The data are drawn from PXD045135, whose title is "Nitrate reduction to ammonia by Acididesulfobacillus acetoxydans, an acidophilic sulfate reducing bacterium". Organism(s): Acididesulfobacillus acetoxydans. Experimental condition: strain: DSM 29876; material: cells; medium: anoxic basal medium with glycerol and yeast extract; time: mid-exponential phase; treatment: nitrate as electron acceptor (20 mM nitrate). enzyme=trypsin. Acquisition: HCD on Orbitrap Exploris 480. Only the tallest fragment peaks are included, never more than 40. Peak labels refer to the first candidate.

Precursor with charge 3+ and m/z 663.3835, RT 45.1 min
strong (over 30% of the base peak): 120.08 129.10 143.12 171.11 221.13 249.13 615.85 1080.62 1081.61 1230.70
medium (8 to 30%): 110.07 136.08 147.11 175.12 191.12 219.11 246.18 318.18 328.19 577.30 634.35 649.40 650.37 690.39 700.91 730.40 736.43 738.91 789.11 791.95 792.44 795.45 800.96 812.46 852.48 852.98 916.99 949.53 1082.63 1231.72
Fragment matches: 175.12: y1, 649.40: y5, 812.46: y6, 949.53: y7, 1230.70: y10, 615.85: y10++, 700.91: y12++, 736.43: y13++, 171.11: b2, 318.18: b3, 795.45: y6-NH3, 791.95: y14-NH3++, 143.12: a2, 191.12: int. FA-CO, 219.11: int. FA, 221.13: int. TF-CO, 249.13: int. TF, 110.07: immonium H, 120.08: immonium F, 136.08: immonium Y
Matches:
1. AVFAQAGLPLAHYLTFLR [99%]
Calculated mass: 1987.1044 Da | Mass error: +12.2 ppm | Intensity explained: 60% | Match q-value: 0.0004 | Protein: D-alanine--D-alanine ligase (ddl, A0A8S0VXI6) | Measured neutral mass: 1987.129 Da | Residues whose order the peaks leave open: A1-V2, A4-Q5, G7-L8, P9-A11, L14-L17